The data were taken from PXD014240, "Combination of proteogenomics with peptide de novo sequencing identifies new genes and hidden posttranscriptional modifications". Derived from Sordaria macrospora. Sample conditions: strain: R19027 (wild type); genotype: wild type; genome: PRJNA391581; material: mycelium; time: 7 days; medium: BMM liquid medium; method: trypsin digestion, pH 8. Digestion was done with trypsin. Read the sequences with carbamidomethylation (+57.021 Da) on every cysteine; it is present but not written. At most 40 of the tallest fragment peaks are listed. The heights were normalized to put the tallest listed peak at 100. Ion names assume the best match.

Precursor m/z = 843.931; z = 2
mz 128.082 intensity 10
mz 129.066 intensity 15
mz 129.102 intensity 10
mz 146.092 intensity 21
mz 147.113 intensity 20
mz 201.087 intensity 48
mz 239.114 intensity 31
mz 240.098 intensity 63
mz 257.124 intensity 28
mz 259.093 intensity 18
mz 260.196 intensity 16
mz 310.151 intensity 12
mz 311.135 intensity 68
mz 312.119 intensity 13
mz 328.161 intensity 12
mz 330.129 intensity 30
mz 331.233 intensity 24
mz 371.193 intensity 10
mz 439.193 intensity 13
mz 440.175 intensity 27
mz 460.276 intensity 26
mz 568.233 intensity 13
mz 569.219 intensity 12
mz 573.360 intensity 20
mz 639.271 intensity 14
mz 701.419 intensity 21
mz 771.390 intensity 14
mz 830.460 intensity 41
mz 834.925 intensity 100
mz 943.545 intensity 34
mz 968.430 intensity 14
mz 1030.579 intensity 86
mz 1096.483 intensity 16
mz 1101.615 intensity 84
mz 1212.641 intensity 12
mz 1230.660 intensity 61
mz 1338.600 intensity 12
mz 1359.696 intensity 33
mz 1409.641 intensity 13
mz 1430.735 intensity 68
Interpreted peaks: y1 = 147.113, y2 = 260.196, y3 = 331.233, y4 = 460.276, y5 = 573.360, y6 = 701.419, y7 = 830.460, y8 = 943.545, y9 = 1030.579, y10 = 1101.615, y11 = 1230.660, y12 = 1359.696, y13 = 1430.735, b2 = 257.124, b3 = 328.161, y1-H2O = 129.102, y11-H2O = 1212.641, y14-NH3(2+) = 771.390, b2-H2O = 239.114, b2-NH3 = 240.098, b3-H2O = 310.151, b3-NH3 = 311.135, b4-H2O = 439.193, b4-NH3 = 440.175, b5-H2O = 568.233, b5-NH3 = 569.219, b6-H2O = 639.271, b9-H2O = 968.430, b10-H2O = 1096.483, b13-H2O = 1409.641, parent-H2O(2+) = 834.925, int(AE) = 201.087, int(EE) = 259.093, int(AEE-H2O) = 312.119, int(AEE) = 330.129, int(LEQ) = 371.193
Ranking: {"QQAEEASLEQLEALK": "secure, 99%"}
Modifications: none
Formula: C71H119N19O28
Calculated monoisotopic mass: 1685.8472 Da
Explained intensity: 95%
Cleavages seen: 13 of 14
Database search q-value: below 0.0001
Protein: Uncharacterized protein (SMACR_03465, A0A8S8ZXP4)
Position in protein: 869-883
Protein's organism: Sordaria macrospora
Observed mass: 1685.847 Da
Residues the ladder does not order: none